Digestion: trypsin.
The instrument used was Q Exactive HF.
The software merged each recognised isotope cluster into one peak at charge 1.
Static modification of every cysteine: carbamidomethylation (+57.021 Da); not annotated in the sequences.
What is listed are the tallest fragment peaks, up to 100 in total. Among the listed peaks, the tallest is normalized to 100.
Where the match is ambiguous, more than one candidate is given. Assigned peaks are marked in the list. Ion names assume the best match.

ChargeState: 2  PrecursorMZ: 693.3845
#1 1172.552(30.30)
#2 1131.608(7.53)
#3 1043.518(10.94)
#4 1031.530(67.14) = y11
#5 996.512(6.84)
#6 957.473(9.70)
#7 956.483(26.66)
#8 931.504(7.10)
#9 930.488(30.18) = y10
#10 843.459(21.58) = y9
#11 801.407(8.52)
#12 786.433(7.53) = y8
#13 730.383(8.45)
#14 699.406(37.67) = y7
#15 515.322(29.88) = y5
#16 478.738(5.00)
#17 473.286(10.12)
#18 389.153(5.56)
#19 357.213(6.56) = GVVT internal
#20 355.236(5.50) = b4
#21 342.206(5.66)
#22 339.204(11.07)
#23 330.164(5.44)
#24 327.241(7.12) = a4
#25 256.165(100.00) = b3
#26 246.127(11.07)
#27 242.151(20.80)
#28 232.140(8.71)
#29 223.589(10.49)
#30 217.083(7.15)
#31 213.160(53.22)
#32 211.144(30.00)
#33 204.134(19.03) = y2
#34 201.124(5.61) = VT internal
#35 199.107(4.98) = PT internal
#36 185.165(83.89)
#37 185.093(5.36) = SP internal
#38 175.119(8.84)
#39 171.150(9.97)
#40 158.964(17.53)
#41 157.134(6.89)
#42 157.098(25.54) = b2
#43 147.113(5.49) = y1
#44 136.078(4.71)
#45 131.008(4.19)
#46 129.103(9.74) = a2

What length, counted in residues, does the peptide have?
A total of 15 residues.

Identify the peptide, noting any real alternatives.
VGVVTSGSPSPTLGK
ID confidence: 0.99
Other candidates: none

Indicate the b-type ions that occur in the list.
b2, b3 and b4.

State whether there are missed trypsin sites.
No missed sites.